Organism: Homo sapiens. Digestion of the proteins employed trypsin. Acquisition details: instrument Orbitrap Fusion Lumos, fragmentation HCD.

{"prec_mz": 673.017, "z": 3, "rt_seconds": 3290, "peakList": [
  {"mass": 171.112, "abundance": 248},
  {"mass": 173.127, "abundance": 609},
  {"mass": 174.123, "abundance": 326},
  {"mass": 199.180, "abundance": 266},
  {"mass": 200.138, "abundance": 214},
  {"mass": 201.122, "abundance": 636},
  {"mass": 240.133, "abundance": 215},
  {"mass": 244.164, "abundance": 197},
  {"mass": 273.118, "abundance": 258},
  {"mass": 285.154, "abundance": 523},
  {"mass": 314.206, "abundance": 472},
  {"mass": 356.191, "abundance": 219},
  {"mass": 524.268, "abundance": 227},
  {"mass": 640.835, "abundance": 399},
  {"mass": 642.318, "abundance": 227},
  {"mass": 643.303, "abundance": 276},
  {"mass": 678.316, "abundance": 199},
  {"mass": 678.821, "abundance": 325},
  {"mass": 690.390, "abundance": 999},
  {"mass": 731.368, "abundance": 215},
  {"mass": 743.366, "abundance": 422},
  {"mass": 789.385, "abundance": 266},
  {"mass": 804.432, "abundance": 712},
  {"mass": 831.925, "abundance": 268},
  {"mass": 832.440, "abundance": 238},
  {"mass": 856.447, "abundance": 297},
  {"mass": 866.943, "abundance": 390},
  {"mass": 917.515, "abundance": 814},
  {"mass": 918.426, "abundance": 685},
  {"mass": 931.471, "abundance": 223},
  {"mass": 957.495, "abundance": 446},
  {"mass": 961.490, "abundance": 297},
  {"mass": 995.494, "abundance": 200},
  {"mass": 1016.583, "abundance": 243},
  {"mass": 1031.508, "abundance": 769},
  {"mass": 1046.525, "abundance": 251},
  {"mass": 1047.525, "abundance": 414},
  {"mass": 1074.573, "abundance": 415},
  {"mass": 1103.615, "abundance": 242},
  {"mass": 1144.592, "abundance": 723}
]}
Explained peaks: {"b2": 285.15, "b3": 356.19, "y6": 642.32, "y14^2+": 731.37, "y7": 743.37, "y8": 856.45, "y17^2+": 866.94, "y9": 957.50}
Possible peptides:
- (+57.02)-VQASLAANTFTITGHAETK (very weak, 35%)
- none of these (moderate, 65%)
Observed mass: 2016.029 Da